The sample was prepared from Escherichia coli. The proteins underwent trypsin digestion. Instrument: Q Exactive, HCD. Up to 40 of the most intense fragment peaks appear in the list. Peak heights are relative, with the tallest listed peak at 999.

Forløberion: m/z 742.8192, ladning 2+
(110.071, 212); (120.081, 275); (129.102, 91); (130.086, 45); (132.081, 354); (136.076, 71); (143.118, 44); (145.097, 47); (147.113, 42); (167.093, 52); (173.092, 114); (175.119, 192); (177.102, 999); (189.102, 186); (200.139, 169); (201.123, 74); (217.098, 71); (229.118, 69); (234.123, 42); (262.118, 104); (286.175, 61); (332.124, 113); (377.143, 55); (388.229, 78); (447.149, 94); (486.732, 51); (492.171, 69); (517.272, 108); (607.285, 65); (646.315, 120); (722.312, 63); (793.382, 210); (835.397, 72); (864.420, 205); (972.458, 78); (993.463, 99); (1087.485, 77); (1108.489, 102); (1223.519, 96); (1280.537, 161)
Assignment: [Carbamidomethyl]-FGDDEAFEENVR, strong
Modifications: carbamidomethylation on the N-terminus | Matched intensity: 56% | Backbone bonds with an ion: 10 of 11 | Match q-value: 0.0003 | Protein match: Aconitate hydratase A (acnA, P25516) | Species: Escherichia coli | Residues the ladder does not order: N10-V11
Explained peaks: imm F 120.081, y1 175.119, a1 177.102, a2 234.123, b2 262.118, b3 377.143, y3 388.229, b4 492.171, y4 517.272, y5 646.315, y6 793.382, y7 864.420, y8 993.463, y9 1108.489, y10 1223.519, y11 1280.537